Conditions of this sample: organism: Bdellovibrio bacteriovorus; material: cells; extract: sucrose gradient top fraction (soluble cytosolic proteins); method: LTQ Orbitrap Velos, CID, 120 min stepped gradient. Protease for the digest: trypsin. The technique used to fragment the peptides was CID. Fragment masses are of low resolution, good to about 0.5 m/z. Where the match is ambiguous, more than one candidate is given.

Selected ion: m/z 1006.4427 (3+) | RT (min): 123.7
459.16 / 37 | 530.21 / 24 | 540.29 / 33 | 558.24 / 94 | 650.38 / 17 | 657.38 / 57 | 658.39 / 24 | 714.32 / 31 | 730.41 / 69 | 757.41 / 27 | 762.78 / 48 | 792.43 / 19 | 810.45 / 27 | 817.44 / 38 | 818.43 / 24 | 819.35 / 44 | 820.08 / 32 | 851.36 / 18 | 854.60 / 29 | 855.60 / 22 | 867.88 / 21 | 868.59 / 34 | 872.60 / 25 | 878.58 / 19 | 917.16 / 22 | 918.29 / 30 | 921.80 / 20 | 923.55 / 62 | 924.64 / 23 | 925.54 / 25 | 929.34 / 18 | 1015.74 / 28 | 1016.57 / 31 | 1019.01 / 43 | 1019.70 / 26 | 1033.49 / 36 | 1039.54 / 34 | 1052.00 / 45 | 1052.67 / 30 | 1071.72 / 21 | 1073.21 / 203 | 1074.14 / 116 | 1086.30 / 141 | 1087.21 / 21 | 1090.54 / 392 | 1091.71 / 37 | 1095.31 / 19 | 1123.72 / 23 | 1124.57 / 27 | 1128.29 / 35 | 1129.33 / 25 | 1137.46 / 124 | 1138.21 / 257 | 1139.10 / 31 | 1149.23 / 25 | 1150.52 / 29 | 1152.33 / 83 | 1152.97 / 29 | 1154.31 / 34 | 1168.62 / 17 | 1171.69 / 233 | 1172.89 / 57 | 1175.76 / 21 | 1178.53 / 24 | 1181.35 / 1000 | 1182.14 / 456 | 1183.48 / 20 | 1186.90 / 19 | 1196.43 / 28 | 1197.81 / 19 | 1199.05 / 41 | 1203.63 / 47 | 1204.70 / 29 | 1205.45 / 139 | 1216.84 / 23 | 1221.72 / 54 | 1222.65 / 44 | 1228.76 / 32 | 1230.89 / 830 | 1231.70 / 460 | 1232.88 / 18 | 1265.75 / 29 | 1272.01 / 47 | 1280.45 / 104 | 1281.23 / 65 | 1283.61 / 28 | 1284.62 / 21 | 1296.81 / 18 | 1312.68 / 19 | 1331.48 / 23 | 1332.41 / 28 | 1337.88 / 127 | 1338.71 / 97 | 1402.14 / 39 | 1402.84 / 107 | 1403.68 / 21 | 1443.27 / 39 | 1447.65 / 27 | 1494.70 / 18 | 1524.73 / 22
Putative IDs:
1. DVEDVVSEDYTELM[Oxidation]FEHIENNVSC[Carbamidomethyl]K 99%
Theoretical neutral mass: 3016.2954 Da
Mass error: +3.6 ppm
Matched intensity: 36%
Order not shown by the fragments: D1-V2, D9-L13, M14-K25
Fragment annotation:
- 1073.21: y17^2+
- 1137.46: y18^2+
- 1181.35: y19^2+
- 1230.89: y20^2+
- 1280.45: y21^2+
- 1337.88: y22^2+
- 1402.14: y23^2+
- 459.16: b4
- 558.24: b5
- 657.38: b6
- 1494.70: b13
- 658.39: b6 M+1